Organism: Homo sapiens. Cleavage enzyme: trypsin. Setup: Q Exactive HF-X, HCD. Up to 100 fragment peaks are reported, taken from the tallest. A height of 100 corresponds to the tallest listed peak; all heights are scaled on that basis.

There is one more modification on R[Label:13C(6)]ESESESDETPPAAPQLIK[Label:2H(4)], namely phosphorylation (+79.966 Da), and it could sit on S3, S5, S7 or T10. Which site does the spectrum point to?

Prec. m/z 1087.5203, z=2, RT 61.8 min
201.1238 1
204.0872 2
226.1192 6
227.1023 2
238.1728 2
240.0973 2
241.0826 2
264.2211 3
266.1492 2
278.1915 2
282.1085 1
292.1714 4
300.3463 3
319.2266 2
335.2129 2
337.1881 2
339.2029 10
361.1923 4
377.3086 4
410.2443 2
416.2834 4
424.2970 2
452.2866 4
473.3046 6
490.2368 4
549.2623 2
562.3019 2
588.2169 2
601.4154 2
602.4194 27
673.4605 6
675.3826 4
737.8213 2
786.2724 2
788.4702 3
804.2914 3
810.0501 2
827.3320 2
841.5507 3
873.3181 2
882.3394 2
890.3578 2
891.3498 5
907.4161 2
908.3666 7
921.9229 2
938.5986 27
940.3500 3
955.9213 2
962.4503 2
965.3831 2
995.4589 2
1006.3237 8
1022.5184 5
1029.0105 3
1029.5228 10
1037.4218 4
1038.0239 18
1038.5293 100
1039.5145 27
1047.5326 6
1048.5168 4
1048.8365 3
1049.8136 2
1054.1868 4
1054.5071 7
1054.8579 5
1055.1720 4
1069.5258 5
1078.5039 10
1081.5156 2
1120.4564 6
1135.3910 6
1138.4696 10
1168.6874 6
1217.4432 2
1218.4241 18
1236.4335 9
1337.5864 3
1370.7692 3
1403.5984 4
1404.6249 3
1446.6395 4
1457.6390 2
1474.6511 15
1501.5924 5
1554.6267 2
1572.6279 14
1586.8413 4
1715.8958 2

S3 fits b4 at 588.2169, y15 at 1586.8413 and y16 at 1715.8958; the alternative, S5, fails to. Looking at b6 at 804.2914, y13 at 1370.7692 and y15 at 1586.8413, the match is with S3, not with S7. Supporting ion data: b9 at 1135.3910, y11 at 1168.6874 and y15 at 1586.8413. Fit: S3, not T10. S3 carries the modification: R[Label:13C(6)]ES[Phospho]ESESDETPPAAPQLIK[Label:2H(4)].

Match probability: 0.99
Annotated peaks: {"PQ internal": 226.1192, "y2": 264.2211, "PPA internal": 266.1492, "b2": 292.1714, "PPAA internal": 337.1881, "PQL internal": 339.2029, "b3-H3PO4": 361.1923, "y3": 377.3086, "APQL internal": 410.2443, "PQLI internal": 452.2866, "b4-H3PO4": 490.2368, "PPAAPQ internal": 562.3019, "b4": 588.2169, "y5": 602.4194, "y6": 673.4605, "b14-H3PO4++": 737.8213, "b6-H2O": 786.2724, "b6": 804.2914, "y8": 841.5507, "b7-H2O": 873.3181, "b16-H2O++": 890.3578, "b8-H3PO4": 908.3666, "y9": 938.5986, "b17++": 955.9213, "b9-H3PO4": 1037.4218, "p-H3PO4++": 1038.5293, "p-H2O++": 1078.5039, "b9": 1135.3910, "b10-H3PO4": 1138.4696, "y11": 1168.6874, "b10-H2O": 1218.4241, "b10": 1236.4335, "y13": 1370.7692, "b13-H3PO4": 1403.5984, "b14-H3PO4": 1474.6511, "b13": 1501.5924, "b14-H2O": 1554.6267, "b14": 1572.6279, "y15": 1586.8413, "y16": 1715.8958}